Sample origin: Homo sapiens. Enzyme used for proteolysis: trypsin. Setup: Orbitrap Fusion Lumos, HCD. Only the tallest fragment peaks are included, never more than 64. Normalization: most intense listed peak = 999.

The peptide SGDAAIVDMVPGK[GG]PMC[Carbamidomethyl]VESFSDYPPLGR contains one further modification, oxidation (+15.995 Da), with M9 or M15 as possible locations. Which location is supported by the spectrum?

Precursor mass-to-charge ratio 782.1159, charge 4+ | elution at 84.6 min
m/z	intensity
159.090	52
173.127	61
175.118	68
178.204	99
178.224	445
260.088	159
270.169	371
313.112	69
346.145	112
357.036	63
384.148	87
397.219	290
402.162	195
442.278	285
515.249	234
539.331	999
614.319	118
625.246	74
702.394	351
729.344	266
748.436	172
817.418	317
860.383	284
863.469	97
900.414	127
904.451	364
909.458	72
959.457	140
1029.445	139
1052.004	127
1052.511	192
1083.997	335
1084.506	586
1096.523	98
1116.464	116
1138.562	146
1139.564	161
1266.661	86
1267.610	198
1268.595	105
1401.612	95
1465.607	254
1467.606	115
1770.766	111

Ion evidence (b9 at 860.383, b10 at 959.457 and y18++ at 1083.997) fits M15, not M9. So it is M15: SGDAAIVDMVPGK[GG]PM[Oxidation]C[Carbamidomethyl]VESFSDYPPLGR.

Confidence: 0.99
Annotated peaks:
175.118: y1
260.088: b3
270.169: y5++
313.112: b4-H2O
346.145: int(VDM)
384.148: b5-H2O
397.219: int(PGK[GG])
402.162: b5
442.278: y4
515.249: b6
539.331: y5
614.319: b7
702.394: y6
729.344: b8
817.418: y7
860.383: b9
904.451: y8
959.457: b10
1029.445: b19-NH3++
1052.004: y18-CH4SO++
1052.511: y18-CH4SO++ iso1
1083.997: y18++
1084.506: y18++ iso1
1138.562: y10
1139.564: y10 iso1
1267.610: y11
1770.766: y15